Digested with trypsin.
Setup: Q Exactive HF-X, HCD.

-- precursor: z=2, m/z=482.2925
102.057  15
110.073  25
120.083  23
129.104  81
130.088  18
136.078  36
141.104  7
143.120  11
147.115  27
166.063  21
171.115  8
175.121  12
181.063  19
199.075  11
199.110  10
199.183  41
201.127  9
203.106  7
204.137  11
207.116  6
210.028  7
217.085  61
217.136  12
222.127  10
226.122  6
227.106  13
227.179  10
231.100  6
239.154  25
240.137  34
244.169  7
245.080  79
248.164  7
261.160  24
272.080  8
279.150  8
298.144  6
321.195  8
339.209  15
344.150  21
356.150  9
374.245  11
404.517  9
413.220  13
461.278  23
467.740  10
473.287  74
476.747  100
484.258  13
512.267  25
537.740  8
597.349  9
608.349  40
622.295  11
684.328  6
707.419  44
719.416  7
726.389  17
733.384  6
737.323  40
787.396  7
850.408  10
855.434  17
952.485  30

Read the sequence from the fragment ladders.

With m/z 482.2925 and charge 2+, the precursor has a neutral mass of 962.570 Da.

We read the y series from the C-terminus, starting from water plus a proton (19.018):
y1 147.115: +128.097 = K
y2 204.137: +57.022 = G
y3 261.160: +57.023 = G
y4 374.245: +113.085 = L/I
y5 461.278: +87.033 = S
y6 608.349: +147.071 = F
y7 707.419: +99.070 = V
From the end of the y ladder to the whole peptide (MH+): 256.16 = a mass that would fit K + Q

Result: <256.16>VFSLGGK, incomplete where a mass is shown. I and L are not distinguished.

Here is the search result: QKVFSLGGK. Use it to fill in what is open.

QK accounts for the 256.16 gap (calc. 256.154).
The whole peptide comes to 962.555 Da, against 962.570 measured.

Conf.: very high
Assigned peaks: 129.104 y1-H2O, 473.287 precursor-H2O++, 707.419 y7, 608.349 y6, 240.137 b2-NH3, 147.115 y1, 239.154 b2-H2O, 261.160 y3, 461.278 y5, 120.083 immonium F, 130.088 y1-NH3, 339.209 b3-NH3, 374.245 y4, 204.137 y2